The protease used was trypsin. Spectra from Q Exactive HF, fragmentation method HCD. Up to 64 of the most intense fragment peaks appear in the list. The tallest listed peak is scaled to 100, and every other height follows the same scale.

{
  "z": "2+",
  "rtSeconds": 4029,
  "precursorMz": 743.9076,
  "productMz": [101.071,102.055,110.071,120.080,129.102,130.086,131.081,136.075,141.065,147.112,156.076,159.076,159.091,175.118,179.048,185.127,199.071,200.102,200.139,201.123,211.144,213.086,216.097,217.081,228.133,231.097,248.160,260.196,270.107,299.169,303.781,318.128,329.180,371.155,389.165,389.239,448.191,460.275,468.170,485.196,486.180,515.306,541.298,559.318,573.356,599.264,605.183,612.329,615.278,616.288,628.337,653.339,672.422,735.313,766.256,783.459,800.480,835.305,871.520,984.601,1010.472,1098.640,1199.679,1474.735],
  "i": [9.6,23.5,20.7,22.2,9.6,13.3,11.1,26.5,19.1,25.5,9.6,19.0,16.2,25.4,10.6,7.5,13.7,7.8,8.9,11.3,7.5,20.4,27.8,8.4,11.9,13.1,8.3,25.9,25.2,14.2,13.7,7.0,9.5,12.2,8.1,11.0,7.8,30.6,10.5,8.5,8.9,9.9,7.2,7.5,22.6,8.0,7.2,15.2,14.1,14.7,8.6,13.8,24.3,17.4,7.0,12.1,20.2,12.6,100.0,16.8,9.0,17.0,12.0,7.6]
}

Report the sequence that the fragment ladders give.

The precursor at m/z 743.9076 with charge 2+ has a neutral mass of 1485.801 Da.

The y ions, taken from the C-terminus, build up from water plus a proton (19.018):
y1 147.112: +128.094 = K
y2 260.196: +113.084 = L/I
y3 389.239: +129.043 = E
y4 460.275: +71.036 = A
y5 573.356: +113.081 = L/I
y6 672.422: +99.066 = V
y7 800.480: +128.058 = Q
y8 871.520: +71.040 = A
y9 984.601: +113.081 = L/I
y10 1098.640: +114.039 = N
y11 1199.679: +101.039 = T
The whole peptide (MH+) lies 287.13 above the last y ion, matching tentatively M + R, or T + W, order unknown

b-ion series, N-terminus onward, starting at 1.007 (a proton):
b2 159.076: +158.069 = tentatively A + S, or G + T, order unknown
b4 389.165: +230.089 = tentatively E + T, or M + V, order unknown
b6 616.288: +227.123 = tentatively A + R, or L/I + N, or Q + V, order unknown

b 159.076 plus y 1199.679 differs from the neutral mass plus two protons by 129.06 = E

So far the sequence reads [158.069 Da]ETNLAQVLAELK, with masses in place of the unread parts. Any L could be I.

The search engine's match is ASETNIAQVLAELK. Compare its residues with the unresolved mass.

- AS: calculated 158.069, observed 158.069
The whole peptide comes to 1485.804 Da, against 1485.801 measured.

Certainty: secure, 99%
Labelled peaks: 147.11 is y1, 260.20 is y2, 389.24 is y3, 460.28 is y4, 573.36 is y5, 672.42 is y6, 800.48 is y7, 871.52 is y8, 984.60 is y9, 1098.64 is y10, 1199.68 is y11, 159.08 is b2, 389.17 is b4, 616.29 is b6, 129.10 is y1-H2O, 130.09 is y1-NH3, 783.46 is y7-NH3, 141.07 is b2-H2O, 270.11 is b3-H2O, 371.16 is b4-H2O, 485.20 is b5-H2O, 486.18 is b5-NH3, 599.26 is b6-NH3, 131.08 is a2, 185.13 is int. IA, 199.07 is int. SE-H2O, 200.10 is int. AQ, 200.14 is int. NI-CO, 213.09 is int. ET-H2O, 216.10 is int. TN, 217.08 is int. SE, 228.13 is int. NI, 231.10 is int. ET, 299.17 is int. NIA, 318.13 is int. SET, 329.18 is int. TNI, 101.07 is imm. Q, 102.06 is imm. E